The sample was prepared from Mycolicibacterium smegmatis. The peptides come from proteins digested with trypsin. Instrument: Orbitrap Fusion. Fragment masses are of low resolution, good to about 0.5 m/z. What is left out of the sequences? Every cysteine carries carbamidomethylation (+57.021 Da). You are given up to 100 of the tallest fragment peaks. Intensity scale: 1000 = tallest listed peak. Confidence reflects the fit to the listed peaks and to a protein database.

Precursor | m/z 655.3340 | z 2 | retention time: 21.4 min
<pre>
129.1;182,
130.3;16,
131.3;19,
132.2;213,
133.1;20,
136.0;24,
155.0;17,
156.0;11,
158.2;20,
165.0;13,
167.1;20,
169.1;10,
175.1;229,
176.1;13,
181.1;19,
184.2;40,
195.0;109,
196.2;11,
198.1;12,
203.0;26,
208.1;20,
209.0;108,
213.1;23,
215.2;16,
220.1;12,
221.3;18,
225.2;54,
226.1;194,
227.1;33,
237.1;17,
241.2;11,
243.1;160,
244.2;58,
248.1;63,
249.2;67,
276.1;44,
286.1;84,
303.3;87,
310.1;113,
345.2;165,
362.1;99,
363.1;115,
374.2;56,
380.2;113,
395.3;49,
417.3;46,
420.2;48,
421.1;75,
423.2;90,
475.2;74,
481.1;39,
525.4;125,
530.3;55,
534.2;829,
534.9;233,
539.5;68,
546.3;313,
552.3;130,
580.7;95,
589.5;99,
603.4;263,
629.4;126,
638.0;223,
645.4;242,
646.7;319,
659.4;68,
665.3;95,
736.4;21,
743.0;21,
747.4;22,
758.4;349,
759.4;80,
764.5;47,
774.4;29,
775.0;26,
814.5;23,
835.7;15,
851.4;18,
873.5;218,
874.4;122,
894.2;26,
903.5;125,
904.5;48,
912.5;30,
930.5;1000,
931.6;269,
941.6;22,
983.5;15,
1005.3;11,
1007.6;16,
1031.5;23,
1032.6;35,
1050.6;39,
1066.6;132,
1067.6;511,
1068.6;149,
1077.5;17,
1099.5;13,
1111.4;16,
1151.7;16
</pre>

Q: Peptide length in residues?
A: Number of residues: 12.

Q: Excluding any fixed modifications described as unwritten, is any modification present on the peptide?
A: Negative.

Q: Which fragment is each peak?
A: 175.1 y1 | 303.3 y2 | 374.2 y3 | 475.2 y4 | 546.3 y5 | 645.4 y6 | 758.4 y7 | 873.5 y8 | 930.5 y9 | 1067.6 y10 | 243.1 b2 | 380.2 b3 | 552.3 b5 | 665.3 b6 | 764.5 b7 | 286.1 y2-NH3 | 912.5 y9-H2O | 1050.6 y10-NH3 | 525.4 y10-H2O^2 | 589.5 y11-H2O^2 | 225.2 b2-H2O | 226.1 b2-NH3 | 362.1 b3-H2O | 363.1 b3-NH3 | 420.2 b4-NH3 | 747.4 b7-NH3 | 736.4 a7 | 534.2 b5-H2O or y10^2 | 646.7 precursor-H2O^2 | 759.4 y7 M+1 | 874.4 y8 M+1 | 931.6 y9 M+1 | 1068.6 y10 M+1

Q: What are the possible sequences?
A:
- NQHGDIVATAQR (firm, 99%)

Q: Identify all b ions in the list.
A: b2, b3, b5, b6 and b7.

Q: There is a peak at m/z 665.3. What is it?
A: The annotation at m/z 665.3 is b6, which stands for the first 6 residues (NQHGDI), charge 1+.